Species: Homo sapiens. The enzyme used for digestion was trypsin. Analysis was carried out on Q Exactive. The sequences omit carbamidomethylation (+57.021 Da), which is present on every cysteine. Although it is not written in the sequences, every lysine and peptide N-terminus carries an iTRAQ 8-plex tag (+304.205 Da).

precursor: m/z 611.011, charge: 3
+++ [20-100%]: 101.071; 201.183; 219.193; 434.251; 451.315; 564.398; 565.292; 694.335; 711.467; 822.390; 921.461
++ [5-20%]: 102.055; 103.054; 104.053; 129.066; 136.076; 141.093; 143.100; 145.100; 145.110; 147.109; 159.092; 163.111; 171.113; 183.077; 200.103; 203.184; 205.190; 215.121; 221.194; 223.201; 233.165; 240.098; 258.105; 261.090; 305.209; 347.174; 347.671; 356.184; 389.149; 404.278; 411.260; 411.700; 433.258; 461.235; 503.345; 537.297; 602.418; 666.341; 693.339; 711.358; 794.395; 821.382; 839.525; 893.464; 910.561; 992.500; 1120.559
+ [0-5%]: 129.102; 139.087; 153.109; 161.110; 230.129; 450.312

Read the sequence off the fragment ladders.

Converting the precursor at m/z 611.011 (3+) to neutral mass gives 1830.011 Da.

y series, reading in from the C-terminus, initial value water plus a proton (19.018):
y1 451.315: +432.297 = K(+304.21)
y2 564.398: +113.083 = L/I
y3 711.467: +147.069 = F
y4 839.525: +128.058 = Q
y5 910.561: +71.036 = A
From the last y ion up to MH+: 920.46 = residues left unassigned

b series (read from the N-terminus; start 1.007, a proton):
b1 434.251: +433.244 = tentatively E, after taking off the terminal +304.21
b2 565.292: +131.041 = M
b3 694.335: +129.043 = E
b4 822.390: +128.055 = Q
b5 921.461: +99.071 = V
b6 992.500: +71.039 = A
b7 1120.559: +128.059 = Q
From the final b ion to the whole peptide (MH+ minus water): 692.45 = residues left unassigned

Result: <433.244>MEQVAQFLK, incomplete where a mass is shown. L stands for leucine or isoleucine, which have the same mass.

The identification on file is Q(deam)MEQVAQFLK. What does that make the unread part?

(itraq8)-Q(deam) accounts for the 433.244 gap (calc. 433.248).
Peptide mass: 1830.017 Da (calculated).

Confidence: near certain, 99%
Annotation: y1+ = 451.315; y2+ = 564.398; y3+ = 711.467; y4+ = 839.525; y5+ = 910.561; b1+ = 434.251; b2+ = 565.292; b3+ = 694.335; b4+ = 822.390; b5+ = 921.461; b6+ = 992.500; b7+ = 1120.559; a2+ = 537.297; a3+ = 666.341; a4+ = 794.395; a5+ = 893.464; internal VA = 171.113; internal AQ = 200.103; internal EQ-H2O = 240.098; internal EQ = 258.105; internal ME = 261.090; internal MEQ = 389.149; Imm-Q = 101.071; Imm-E = 102.055; Imm-M = 104.053; intact tag = 305.209